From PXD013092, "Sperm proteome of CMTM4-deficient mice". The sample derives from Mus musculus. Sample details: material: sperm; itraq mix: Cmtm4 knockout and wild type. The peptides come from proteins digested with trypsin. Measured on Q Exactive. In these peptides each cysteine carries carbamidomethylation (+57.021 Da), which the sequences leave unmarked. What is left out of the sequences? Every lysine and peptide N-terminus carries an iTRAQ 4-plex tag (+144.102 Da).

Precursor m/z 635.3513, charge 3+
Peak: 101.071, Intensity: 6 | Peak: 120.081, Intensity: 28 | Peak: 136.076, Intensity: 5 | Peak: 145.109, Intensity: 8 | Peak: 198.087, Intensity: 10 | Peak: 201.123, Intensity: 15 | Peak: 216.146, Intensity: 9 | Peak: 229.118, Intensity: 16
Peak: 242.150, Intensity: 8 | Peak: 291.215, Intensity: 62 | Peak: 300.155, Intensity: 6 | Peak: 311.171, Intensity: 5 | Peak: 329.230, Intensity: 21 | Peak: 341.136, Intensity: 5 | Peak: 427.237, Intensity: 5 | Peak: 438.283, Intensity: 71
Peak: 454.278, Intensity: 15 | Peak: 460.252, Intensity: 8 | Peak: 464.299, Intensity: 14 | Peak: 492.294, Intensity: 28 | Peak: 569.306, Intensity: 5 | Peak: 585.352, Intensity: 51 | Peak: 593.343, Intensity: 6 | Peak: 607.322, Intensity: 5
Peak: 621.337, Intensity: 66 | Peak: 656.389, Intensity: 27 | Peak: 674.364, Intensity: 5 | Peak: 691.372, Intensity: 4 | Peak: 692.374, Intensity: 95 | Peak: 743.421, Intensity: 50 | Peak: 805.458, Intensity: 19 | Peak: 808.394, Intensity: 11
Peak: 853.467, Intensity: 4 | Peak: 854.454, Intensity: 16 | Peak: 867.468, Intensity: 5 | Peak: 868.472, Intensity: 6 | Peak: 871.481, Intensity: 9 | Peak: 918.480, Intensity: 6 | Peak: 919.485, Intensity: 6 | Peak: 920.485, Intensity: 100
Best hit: ALYEALDLQSAFFK - confident, 99%
Formula: C85[13C]6H138N18[15N]2O24
Calculated mass: 1903.0335 Da
Precursor error: -0.7 ppm
Backbone bonds with an ion: 13 of 13
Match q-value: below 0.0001
Source protein: Farnesyl pyrophosphate synthase (Fdps, Q920E5)
Protein's organism: Mus musculus
Neutral mass: 1903.032 Da
Order not shown by the fragments: none
Peak annotations: {"101.071": "Imm-Q", "120.081": "Imm-F", "136.076": "Imm-Y", "145.109": "cleaved tag", "201.123": "int. LD-CO", "216.146": "b1", "229.118": "int. LD", "242.150": "int. LQ", "291.215": "y1", "300.155": "int. ALD", "329.230": "b2", "427.237": "y6-H2O++", "438.283": "y2", "464.299": "a3", "492.294": "b3", "585.352": "y3", "593.343": "a4", "621.337": "b4", "656.389": "y4", "674.364": "b5-H2O", "692.374": "b5", "743.421": "y5", "805.458": "b6", "853.467": "y6-H2O", "854.454": "y6-NH3", "871.481": "y6", "920.485": "b7"}